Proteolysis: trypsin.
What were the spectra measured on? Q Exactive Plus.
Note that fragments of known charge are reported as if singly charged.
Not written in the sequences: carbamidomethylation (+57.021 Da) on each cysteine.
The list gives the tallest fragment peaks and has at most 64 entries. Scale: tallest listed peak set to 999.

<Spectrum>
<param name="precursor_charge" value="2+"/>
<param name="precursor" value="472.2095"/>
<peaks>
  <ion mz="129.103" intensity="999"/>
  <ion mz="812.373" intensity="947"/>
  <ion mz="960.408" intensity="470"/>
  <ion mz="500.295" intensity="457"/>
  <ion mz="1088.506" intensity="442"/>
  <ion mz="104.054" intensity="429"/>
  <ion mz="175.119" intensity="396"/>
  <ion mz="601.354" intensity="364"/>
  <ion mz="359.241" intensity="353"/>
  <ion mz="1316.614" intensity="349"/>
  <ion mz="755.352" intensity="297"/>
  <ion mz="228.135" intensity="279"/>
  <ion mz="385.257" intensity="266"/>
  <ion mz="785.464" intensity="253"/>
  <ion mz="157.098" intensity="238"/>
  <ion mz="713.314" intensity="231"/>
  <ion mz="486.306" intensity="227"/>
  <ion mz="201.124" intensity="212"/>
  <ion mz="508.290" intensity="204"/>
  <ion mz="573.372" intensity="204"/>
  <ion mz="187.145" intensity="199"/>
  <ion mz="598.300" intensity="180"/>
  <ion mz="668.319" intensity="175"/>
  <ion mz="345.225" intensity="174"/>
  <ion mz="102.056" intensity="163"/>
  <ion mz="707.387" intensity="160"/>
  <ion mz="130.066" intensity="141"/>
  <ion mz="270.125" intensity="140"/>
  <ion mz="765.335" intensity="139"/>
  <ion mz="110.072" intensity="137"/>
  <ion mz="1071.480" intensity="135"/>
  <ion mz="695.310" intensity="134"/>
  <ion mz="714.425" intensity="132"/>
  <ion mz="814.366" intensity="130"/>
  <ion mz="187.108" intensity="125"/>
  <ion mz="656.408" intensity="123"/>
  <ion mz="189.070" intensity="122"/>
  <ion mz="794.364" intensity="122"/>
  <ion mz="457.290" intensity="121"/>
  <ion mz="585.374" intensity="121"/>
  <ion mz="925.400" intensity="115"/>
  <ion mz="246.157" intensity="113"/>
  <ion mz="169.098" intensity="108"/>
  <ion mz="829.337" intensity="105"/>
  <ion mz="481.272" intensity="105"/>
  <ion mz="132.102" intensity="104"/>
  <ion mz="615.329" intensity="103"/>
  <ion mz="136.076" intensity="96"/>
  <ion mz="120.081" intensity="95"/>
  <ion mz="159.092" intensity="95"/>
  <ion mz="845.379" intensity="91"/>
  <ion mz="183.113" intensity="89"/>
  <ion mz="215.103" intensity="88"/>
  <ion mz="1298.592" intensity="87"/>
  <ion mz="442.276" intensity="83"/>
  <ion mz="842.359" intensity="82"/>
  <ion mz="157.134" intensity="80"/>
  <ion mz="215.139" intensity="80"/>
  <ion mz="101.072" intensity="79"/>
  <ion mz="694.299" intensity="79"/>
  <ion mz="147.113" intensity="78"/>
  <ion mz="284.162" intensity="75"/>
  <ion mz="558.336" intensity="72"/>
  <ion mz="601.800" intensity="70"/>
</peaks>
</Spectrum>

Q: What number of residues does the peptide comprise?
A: It has 8 residues.

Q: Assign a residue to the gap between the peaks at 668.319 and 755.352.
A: It works out to 87.033, which fits serine (S) (residue mass 87.032).

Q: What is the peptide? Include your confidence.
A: MGSCYGIR, probability 0.99

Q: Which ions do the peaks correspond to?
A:
- Imm-M, 104.054
- Imm-Y, 136.076
- y1, 175.119
- b2, 189.070
- y3, 345.225
- y4, 508.290
- y5, 668.319
- y6, 755.352
- y7-H2O, 794.364
- y7, 812.373

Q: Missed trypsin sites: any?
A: Zero.

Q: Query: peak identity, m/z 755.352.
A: Peak at m/z 755.352, assigned y6: the last 6 residues (SCYGIR), charge 1+.

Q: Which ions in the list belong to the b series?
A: b2.